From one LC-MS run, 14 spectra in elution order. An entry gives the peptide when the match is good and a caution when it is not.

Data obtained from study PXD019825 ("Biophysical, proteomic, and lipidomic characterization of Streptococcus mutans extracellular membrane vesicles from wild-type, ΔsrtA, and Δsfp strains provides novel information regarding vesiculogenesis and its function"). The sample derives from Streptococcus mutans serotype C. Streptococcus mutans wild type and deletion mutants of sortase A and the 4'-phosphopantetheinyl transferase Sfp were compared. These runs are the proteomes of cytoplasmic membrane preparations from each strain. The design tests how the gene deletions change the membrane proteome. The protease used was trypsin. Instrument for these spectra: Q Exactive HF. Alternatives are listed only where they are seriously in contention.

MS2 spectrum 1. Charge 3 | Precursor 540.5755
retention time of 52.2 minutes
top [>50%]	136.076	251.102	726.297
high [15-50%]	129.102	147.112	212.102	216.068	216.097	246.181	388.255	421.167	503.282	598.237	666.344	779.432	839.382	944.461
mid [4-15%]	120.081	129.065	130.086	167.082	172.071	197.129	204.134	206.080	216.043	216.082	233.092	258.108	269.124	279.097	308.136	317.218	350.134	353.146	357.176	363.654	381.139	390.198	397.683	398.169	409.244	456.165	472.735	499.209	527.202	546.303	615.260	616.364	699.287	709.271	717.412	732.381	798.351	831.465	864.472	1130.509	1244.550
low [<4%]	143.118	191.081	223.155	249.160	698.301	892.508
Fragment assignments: y1-H2O = 129.102 | y1-NH3 = 130.086 | Imm-Y = 136.076 | y1 = 147.112 | y2 = 246.181 | a2 = 251.102 | int(PNG) = 269.124 | b2 = 279.097 | int(PNGE) = 398.169 | y3 = 409.244 | y7 2+ = 472.735 | y4 = 546.303 | int(PDWHY) = 699.287 | y5 = 732.381 | int(PDWHYV) = 798.351 | y7 = 944.461
Suggested sequence: DYPNGEPDWHYVK - 99%
Elemental formula: C75H98N18O23; Calculated monoisotopic mass: 1618.7052 Da; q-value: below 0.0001
Further peaks fit a co-eluting peptide: C(+57.02)SAHAAQILYDAAVK (3+, m/z 539.94): y3 = 317.218 | y4 = 388.255 | b4 = 456.165 | y5 = 503.282 | b5 = 527.202 | b6 = 598.237 | y6 = 666.344 | b7 = 726.297 | y7 = 779.432 | b8 = 839.382 | y8 = 892.508

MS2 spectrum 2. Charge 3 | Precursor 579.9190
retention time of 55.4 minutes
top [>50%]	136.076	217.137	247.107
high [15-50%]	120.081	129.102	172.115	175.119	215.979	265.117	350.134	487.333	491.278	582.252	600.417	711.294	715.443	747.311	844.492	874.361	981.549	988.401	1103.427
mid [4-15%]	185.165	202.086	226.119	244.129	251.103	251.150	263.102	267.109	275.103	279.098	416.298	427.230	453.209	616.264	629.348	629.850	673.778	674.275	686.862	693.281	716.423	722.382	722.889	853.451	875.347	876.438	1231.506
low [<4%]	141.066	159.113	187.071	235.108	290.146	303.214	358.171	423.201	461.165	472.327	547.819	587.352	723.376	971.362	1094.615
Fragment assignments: Imm-F = 120.081 | Imm-Y = 136.076 | y1 = 175.119 | a2 = 217.137 | int(FD-CO) = 235.108 | int(DK) = 244.129 | int(YD-CO) = 251.103 | int(FD) = 263.102 | int(YD) = 279.098 | y2 = 290.146 | int(KDN) = 358.171 | y3 = 453.209 | y4 = 582.252 | y9 2+ = 616.264 | y10 2+ = 673.778 | y10 2+ isotope = 674.275 | y5-H2O = 693.281 | y5 = 711.294 | y11 2+ = 747.311 | y6 = 874.361 | y7 = 988.401 | y8 = 1103.427
Suggested sequence: MIFDKDNYEEYDR - 99%
Elemental formula: C76H108N18O27S; Calculated monoisotopic mass: 1736.7352 Da; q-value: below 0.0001
Further peaks fit a co-eluting peptide: EYADYLHEDLAIRK (3+, m/z 579.29): y2 = 303.214 | y3 = 416.298 | y4 = 487.333 | y5 = 600.417 | y6 = 715.443 | y7 = 844.492 | y8 = 981.549

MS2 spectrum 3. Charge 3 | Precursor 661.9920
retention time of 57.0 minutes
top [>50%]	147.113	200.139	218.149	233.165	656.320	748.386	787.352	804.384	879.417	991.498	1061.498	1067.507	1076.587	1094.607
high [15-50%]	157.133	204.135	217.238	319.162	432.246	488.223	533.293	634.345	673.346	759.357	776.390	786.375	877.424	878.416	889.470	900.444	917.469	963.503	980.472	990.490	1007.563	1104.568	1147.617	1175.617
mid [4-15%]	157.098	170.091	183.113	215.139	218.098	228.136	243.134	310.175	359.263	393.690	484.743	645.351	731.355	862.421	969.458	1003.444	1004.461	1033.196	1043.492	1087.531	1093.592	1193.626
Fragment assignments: y1 = 147.113 | y2 = 204.135 | int(TL) = 215.139 | y3 = 319.162 | b7-H2O 2+ = 393.690 | y4 = 432.246 | b4-NH3 = 488.223 | y5 = 533.293 | y6 = 634.345 | a6 = 645.351 | y12 2+ = 656.320 | b6 = 673.346 | y7-NH3 = 731.355 | y7 = 748.386 | a7 = 776.390 | b7-H2O = 786.375 | b7-NH3 = 787.352 | b7 = 804.384 | a8 = 889.470 | b8-NH3 = 900.444 | b8 = 917.469 | y9 = 980.472 | y10 = 1067.507 | b10-H2O = 1087.531
Suggested sequence: QGYRPAMISTMNTTLDGK - 99%
Elemental formula: C83H138N24O28S2; Calculated monoisotopic mass: 1982.9554 Da; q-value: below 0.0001

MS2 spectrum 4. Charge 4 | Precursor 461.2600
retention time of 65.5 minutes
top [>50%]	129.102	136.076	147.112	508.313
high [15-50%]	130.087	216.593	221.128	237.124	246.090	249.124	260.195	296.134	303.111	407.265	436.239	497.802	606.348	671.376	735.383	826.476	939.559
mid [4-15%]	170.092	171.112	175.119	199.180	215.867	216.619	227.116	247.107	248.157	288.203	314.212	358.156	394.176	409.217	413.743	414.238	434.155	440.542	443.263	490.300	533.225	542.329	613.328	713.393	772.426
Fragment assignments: y1-H2O = 129.102 | y1-NH3 = 130.087 | Imm-Y = 136.076 | y1 = 147.112 | int(IG) = 171.112 | int(TF-CO) = 221.128 | int(TF) = 249.124 | y2 = 260.195 | y3 = 407.265 | b4 = 443.263 | y4-H2O = 490.300 | y4 = 508.313 | b5 = 542.329 | y5 = 671.376 | y6 = 772.426 | b10 = 939.559
Suggested sequence: KADKVLIGGGMTYTFLK - 99%
Elemental formula: C85H140N20O23S; Calculated monoisotopic mass: 1841.0121 Da; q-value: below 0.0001
Further peaks fit a co-eluting peptide: NMGMVIEGISTTK (3+, m/z 460.90): b2 = 246.090 | b3 = 303.111 | b4 = 434.155 | y4 = 436.239 | y6 = 606.348 | y7 = 735.383

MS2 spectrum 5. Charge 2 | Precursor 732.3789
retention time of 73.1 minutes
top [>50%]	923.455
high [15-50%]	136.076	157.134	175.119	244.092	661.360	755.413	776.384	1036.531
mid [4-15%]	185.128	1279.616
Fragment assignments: a2 = 157.134 | y1 = 175.119 | b2 = 185.128 | int(DQ) = 244.092 | y6 = 661.360 | y7 = 776.384 | y8 = 923.455 | y9 = 1036.531 | y11 = 1279.616
Suggested sequence: LADQLFDSNLTAR - 99%
Elemental formula: C63H102N18O22; Calculated monoisotopic mass: 1462.7416 Da; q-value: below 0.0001

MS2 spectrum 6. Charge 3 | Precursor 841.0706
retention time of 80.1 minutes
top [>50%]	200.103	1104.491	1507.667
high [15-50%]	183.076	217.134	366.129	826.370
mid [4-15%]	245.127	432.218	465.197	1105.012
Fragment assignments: b2-NH3 = 183.076 | b2 = 200.103 | int(PF-CO) = 217.134 | int(PF) = 245.127 | y3 = 432.218 | y20 2+ = 1105.012 | y13 = 1507.667
Suggested sequence: AQIPFGSIEAPAGEKEFMADQER - 60%

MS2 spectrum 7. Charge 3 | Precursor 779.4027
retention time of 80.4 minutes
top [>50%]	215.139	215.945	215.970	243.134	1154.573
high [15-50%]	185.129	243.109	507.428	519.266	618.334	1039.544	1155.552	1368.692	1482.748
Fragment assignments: a2 = 215.139 | int(QN) = 243.109 | b2 = 243.134 | y4 = 519.266 | y5 = 618.334 | y9 = 1039.544 | y10 = 1154.573 | y12 = 1368.692 | b13 = 1482.748
Suggested sequence: IELQNQEITIDNAHVVAWSR - 90%
Elemental formula: C102H162N30O33; Calculated monoisotopic mass: 2335.1921 Da; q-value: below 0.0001

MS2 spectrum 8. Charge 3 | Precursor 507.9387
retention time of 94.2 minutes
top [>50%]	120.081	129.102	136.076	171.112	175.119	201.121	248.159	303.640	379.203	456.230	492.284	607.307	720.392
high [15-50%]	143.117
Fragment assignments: y1-H2O = 129.102 | y2 = 248.159 | y3 = 379.203 | y4 = 492.284 | y5 = 607.307 | y6 = 720.392
Suggested sequence: LAMAASSAVLDIMTK - 90%
Elemental formula: C65H116N16O21S2; Calculated monoisotopic mass: 1520.7942 Da; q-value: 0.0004

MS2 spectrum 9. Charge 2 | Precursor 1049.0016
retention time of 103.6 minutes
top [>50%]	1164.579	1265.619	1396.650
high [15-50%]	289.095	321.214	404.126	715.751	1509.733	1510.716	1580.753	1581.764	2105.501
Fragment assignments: b3 = 289.095 | b4 = 404.126 | y11 = 1164.579 | y12 = 1265.619 | y13 = 1396.650 | y14 = 1509.733 | y15 = 1580.753 | y15 isotope = 1581.764
Suggested sequence: C(+57.02)GADIALMTGSGPTVFALC(+57.02)R - 90%
Elemental formula: C88H145N25O28S3; Calculated monoisotopic mass: 2095.9853 Da; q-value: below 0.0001

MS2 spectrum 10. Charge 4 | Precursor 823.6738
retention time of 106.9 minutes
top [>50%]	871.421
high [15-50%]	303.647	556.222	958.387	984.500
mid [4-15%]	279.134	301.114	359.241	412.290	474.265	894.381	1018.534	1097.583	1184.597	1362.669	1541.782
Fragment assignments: int(NAD) = 301.114 | y3 = 359.241 | b4 = 412.290 | y4 = 474.265 | int(PDDID) = 556.222 | y8 = 871.421 | y9 = 984.500 | y10 = 1097.583
Suggested sequence: KLGIPVVAM(+15.99)VDTNADPDDIDVIIPANDDAIR - 60%

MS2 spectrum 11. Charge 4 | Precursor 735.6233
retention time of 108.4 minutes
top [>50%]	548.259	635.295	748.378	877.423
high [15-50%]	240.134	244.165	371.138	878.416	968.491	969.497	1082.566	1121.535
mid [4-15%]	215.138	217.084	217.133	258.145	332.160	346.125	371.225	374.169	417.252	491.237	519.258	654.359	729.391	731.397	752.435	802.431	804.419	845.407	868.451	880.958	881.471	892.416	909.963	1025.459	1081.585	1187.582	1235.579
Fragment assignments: b2-H2O = 240.134 | b2 = 258.145 | int(SEE) = 346.125 | b3 = 371.225 | int(PFE) = 374.169 | y4 = 491.237 | int(FEKN) = 519.258 | y5 = 548.259 | y6 = 635.295 | b6-H2O = 654.359 | b7 = 729.391 | y7 = 748.378 | y8 = 877.423 | b16 2+ = 909.963 | y10 = 1121.535 | b11 = 1187.582 | y11 = 1235.579
Suggested sequence: EKLAMVGISEELFEKNPFELSGGQMR - 90%
Elemental formula: C129H207N33O41S2; Calculated monoisotopic mass: 2938.4569 Da; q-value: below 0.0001

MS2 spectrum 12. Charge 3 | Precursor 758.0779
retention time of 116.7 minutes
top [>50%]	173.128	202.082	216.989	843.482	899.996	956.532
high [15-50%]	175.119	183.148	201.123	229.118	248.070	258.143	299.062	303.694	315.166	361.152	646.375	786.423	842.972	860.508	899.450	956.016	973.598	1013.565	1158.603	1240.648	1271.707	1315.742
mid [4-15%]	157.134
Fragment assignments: y1 = 175.119 | b2 = 248.070 | b3 = 361.152 | y13 2+ = 786.423 | y14 2+ = 842.972 | y15 2+ = 899.996 | y16 2+ = 956.532
Suggested sequence: SC(+57.02)LLNINVLENIRPLFNSR - 90%
Elemental formula: C99H166N30O29S; Calculated monoisotopic mass: 2271.2158 Da; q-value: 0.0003
Further peaks fit a co-eluting peptide: TVNDILTLASLVEK (2+, m/z 758.43): b2 = 201.123 | b3 = 315.166 | y6 = 646.375 | y8 = 860.508 | y12 = 1315.742

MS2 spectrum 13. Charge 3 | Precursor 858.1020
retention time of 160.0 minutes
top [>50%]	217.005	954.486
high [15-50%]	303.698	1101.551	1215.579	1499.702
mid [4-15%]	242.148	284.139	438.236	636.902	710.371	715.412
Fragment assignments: int(QI) = 242.148 | int(PW) = 284.139 | b5-NH3 = 438.236 | y5 = 710.371 | b7 = 715.412 | y7 = 954.486 | y8 = 1101.551 | y9 = 1215.579
Suggested sequence: QAVGVLFMVEPWNFPFYQIMR - 90%
Elemental formula: C124H178N28O28S2; Calculated monoisotopic mass: 2571.2807 Da; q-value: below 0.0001

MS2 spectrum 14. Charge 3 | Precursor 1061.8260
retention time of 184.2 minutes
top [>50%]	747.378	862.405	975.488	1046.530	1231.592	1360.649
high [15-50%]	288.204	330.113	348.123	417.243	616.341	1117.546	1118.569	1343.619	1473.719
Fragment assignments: y2 = 288.204 | b3-H2O = 330.113 | b3 = 348.123 | y3 = 417.243 | y5 = 616.341 | y6 = 747.378 | y7 = 862.405 | y8 = 975.488 | y9 = 1046.530 | y10 = 1117.546 | y11 = 1231.592 | y12-NH3 = 1343.619 | y12 = 1360.649 | y13 = 1473.719
Suggested sequence: MDTYSLYAIYAAM(+15.99)EAIENAALDMAQEIR - 85%
Elemental formula: C138H215N33O47S3; Calculated monoisotopic mass: 3182.4610 Da; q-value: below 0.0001